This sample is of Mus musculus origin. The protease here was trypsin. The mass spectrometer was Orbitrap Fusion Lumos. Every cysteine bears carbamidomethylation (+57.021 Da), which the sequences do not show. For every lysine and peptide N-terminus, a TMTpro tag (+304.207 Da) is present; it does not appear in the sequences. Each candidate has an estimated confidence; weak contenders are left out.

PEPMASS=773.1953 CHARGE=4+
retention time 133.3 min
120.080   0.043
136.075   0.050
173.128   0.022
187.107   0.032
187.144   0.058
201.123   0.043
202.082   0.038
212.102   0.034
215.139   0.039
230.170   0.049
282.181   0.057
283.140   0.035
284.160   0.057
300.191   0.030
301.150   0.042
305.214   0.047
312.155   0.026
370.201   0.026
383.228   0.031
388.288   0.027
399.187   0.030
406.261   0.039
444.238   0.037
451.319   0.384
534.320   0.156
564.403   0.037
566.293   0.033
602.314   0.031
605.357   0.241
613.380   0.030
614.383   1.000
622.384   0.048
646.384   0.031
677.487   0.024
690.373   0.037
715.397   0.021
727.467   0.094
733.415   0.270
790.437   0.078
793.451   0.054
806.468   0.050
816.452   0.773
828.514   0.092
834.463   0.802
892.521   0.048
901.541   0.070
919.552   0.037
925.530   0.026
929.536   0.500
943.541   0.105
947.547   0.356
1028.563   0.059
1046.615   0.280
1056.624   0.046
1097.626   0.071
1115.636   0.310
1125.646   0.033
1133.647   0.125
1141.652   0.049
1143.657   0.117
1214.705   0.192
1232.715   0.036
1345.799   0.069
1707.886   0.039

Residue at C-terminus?
K, that is, lysine.

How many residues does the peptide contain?
23 residues long.

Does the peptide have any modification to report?
Nope.

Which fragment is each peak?
614.383 y2; 834.463 b5; 816.452 b5-H2O; 451.319 y1; 947.547 b6; 1115.636 b8-H2O; 1046.615 b7; 733.415 b4; 605.357 b3; 1214.705 b9-H2O; 534.320 b2; 1133.647 b8; 1143.657 y7; 943.541 y5; 727.467 y3; 828.514 y4; 1345.799 b10; 187.144 int(TI-CO); 282.181 int(IVS-H2O); 136.075 imm. Y; 806.468 a5; 305.214 intact tag; 1056.624 y6; 201.123 int(LS); 301.150 int(AQT); 406.261 b1; 215.139 int(TI); 202.082 int(SN); 919.552 a6; 1232.715 b9; 283.140 int(AQT-H2O); 1125.646 y7-H2O; 187.107 int(VS); 300.191 int(IVS); 925.530 y5-H2O; 173.128 int(LS-CO)

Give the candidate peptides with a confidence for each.
TQAQTIVSVLSTLSNVSLDTIYK, 0.99

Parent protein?
Coiled-coil domain-containing protein 90B, mitochondrial (Ccdc90b, Q8C3X2), residues 78 to 100.

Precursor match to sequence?
m/z calculated: 773.1952. Resulting error: +0.1 ppm.

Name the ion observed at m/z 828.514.
The peak at m/z 828.514 comes from y4, that is, the last 4 residues (TIYK), charge 1+.

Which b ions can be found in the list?
b1, b2, b3, b4, b5, b6, b7, b8, b9 and b10.